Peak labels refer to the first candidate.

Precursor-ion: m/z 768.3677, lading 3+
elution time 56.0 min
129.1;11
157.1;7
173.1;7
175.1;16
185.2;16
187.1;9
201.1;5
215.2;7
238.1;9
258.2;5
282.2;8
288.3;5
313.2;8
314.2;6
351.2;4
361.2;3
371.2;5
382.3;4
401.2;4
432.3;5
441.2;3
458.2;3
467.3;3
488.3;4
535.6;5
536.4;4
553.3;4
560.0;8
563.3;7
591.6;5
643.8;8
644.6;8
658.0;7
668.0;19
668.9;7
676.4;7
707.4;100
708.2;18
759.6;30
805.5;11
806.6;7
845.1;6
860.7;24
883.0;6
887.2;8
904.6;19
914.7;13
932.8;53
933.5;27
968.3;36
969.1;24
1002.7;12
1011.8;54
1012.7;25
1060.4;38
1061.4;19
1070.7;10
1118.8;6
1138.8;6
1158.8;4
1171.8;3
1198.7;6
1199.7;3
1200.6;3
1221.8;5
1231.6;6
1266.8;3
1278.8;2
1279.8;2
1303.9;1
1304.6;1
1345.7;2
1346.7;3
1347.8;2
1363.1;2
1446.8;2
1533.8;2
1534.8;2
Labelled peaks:
175.1	y1
361.2	y3
432.3	y4
563.3	y5
676.4	y6
805.5	y7
933.5	y8
467.3	y8^2
1070.7	y9
1198.7	y10
1345.7	y11
1446.8	y12
1533.8	y13
860.7	y14^2
932.8	y16^2
968.3	y17^2
1011.8	y18^2
1060.4	y19^2
707.4	y19^3
185.2	b2
282.2	b3
553.3	b11^2
1002.7	y18-H2O^2
351.2	b4-H2O
806.6	y7+i
1199.7	y10+i
1534.8	y13+i
Suggested sequence: (+42.01)-AAPSAGSWSTFQHKELMAADR, confident, 99%
Chemical formula: C100H151N29O32S; Monoisotopic mass: 2302.0801 Da; Cleavages seen: 17 of 20; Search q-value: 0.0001; From protein: Caspase-2 (CASP2, P42575); Organism: Homo sapiens; Residues whose order the peaks leave open: A1-A2, G6-S7, A19-D20

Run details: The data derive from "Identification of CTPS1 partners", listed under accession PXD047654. The sample was prepared from Homo sapiens. The sample: strain: HEK293T; material: cells; extract: GFP-Trap immunoprecipitate, on-bead tryptic digest. The proteins underwent trypsin digestion. Acquisition details: instrument Orbitrap Fusion, fragmentation HCD. Fragment masses are of low resolution, good to about 0.5 m/z.